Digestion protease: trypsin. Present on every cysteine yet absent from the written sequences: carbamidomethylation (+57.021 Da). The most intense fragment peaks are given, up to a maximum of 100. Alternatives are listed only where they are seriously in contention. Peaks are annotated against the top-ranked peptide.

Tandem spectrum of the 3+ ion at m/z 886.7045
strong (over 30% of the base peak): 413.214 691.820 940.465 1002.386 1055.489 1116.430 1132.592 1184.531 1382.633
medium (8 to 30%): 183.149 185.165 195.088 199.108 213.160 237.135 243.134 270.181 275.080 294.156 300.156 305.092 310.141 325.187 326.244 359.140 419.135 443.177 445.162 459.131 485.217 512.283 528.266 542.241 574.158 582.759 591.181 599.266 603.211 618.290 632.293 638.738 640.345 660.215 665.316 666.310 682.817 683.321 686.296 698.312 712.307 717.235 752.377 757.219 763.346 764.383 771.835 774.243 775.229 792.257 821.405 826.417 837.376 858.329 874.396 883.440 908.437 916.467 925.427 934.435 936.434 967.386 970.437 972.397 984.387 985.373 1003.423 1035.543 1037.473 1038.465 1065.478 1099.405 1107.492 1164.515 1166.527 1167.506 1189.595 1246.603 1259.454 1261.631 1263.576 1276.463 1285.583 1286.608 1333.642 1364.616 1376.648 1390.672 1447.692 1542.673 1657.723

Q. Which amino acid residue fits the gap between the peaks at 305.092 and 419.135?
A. The distance between the peaks is 114.043, which fits the residue mass of asparagine (N), 114.043.

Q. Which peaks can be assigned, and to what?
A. 413.214 [y4+] | 512.283 [y5+ +V] | 640.345 [y6+ +Q] | 826.417 [y7+ +W] | 883.440 [y8+ +G] | 940.465 [y9+ +G] | 1055.489 [y10+ +D] | 1184.531 [y11+ +E] | 1285.583 [y12+ +T] | 1382.633 [y13+ +P] | 691.820 [y13++] | 1542.673 [y14+ +C] | 771.835 [y14++] | 305.092 [b3+ +SGC] | 419.135 [b4+ +N] | 591.181 [b6+ +GD] | 792.257 [b9+ +SGG] | 1002.386 [b11+ +PL] | 1116.430 [b12+ +N] | 1276.463 [b13+ +C] | 1037.473 [y10-H2O+] | 1038.465 [y10-NH3+] | 1166.527 [y11-H2O+] | 1167.506 [y11-NH3+] | 1364.616 [y13-H2O+] | 682.817 [y13-H2O++] | 459.131 [b5-NH3+] | 574.158 [b6-NH3+] | 717.235 [b8-H2O+] | 774.243 [b9-H2O+] | 775.229 [b9-NH3+] | 984.387 [b11-H2O+] | 985.373 [b11-NH3+] | 1099.405 [b12-NH3+] | 1259.454 [b13-NH3+] | 195.088 [HG internal] | 199.108 [PT internal] | 237.135 [VH internal] | 275.080 [CN internal] | 294.156 [VHG internal] | 325.187 [PLN internal] | 359.140 [CPT internal] | 443.177 [PTED internal] | 485.217 [PLNC internal] | 683.321 [PLNCPT internal]

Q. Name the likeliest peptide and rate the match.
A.
#1 SGCNGDSGGPLNCPTEDGGWQVHGVT: 99%

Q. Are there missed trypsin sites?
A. None were missed.

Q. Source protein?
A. Chymotrypsin-like elastase family member 3A (CELA3A, P09093, Homo sapiens), residues 211 to 236 (other genes whose proteins hold it: 1).